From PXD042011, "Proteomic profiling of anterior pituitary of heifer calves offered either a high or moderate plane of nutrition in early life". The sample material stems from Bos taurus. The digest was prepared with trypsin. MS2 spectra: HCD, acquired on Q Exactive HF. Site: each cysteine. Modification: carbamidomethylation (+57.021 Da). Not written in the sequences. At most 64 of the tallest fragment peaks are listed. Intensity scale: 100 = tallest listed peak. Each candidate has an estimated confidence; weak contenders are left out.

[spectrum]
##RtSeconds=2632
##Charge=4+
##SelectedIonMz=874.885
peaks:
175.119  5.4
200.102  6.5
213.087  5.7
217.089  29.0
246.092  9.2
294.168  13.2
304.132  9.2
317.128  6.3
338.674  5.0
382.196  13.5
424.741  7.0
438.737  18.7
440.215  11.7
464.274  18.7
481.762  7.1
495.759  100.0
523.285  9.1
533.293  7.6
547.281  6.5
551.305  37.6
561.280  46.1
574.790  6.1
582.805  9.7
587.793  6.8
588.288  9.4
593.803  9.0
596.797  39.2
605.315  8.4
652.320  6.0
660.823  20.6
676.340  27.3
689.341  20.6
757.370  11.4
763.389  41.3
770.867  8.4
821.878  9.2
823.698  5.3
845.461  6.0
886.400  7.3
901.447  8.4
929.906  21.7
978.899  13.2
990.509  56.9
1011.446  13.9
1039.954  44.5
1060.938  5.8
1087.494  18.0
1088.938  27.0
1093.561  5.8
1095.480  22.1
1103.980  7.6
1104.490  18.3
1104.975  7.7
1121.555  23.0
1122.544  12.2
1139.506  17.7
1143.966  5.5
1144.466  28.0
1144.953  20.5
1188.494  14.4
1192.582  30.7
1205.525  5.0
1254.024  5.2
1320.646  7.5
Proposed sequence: RHGLSPDLNMAQGYSEES(ph)EEERGPAPGPSYR (90%)
Modifications: phosphorylation on S18
Elemental formula: C143H219N44O55PS
Calculated mass: 3495.5151 Da
Bonds covered: 15 of 30
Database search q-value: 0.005
Taxon: Bos taurus
Observed mass: 3495.511 Da
Residues whose order the peaks leave open: R1-H2, G3-L4, P6-D7, S15-E20, E21-R22, G23-A25, P26-Y30
Assigned peaks:
m/z 175.12: y1
m/z 200.10: int. AQ
m/z 213.09: int. PD
m/z 246.09: int. NM
m/z 294.17: b2
m/z 317.13: int. NMA
m/z 338.67: y6 2+
m/z 382.20: b7 2+
m/z 438.74: b8 2+
m/z 440.22: int. PDLN
m/z 464.27: b4
m/z 495.76: b9 2+
m/z 533.29: b5-H2O
m/z 551.31: b5
m/z 561.28: b10 2+
m/z 587.79: b11-H2O 2+
m/z 588.29: b11-NH3 2+
m/z 593.80: y11 2+
m/z 596.80: b11 2+
m/z 652.32: b12-NH3 2+
m/z 660.82: b12 2+
m/z 676.34: y6
m/z 689.34: b13 2+
m/z 763.39: b7
m/z 770.87: b14 2+
m/z 821.88: y15-H3PO4 2+
m/z 886.40: y16-H3PO4 2+
m/z 901.45: y9
m/z 929.91: y17-H3PO4 2+
m/z 978.90: y17 2+
m/z 990.51: b9
m/z 1011.45: y18-H3PO4 2+
m/z 1039.95: y19-H3PO4 2+
m/z 1088.94: y19 2+
m/z 1093.56: a10
m/z 1103.98: y20-H3PO4 2+
m/z 1104.49: y20-H3PO4 2+ M+1
m/z 1121.56: b10
m/z 1139.51: y21-H3PO4 2+
m/z 1143.97: y20-H2O 2+
m/z 1144.47: y20-NH3 2+
m/z 1188.49: y21 2+
m/z 1192.58: b11
m/z 1254.02: y22 2+
m/z 1320.65: b12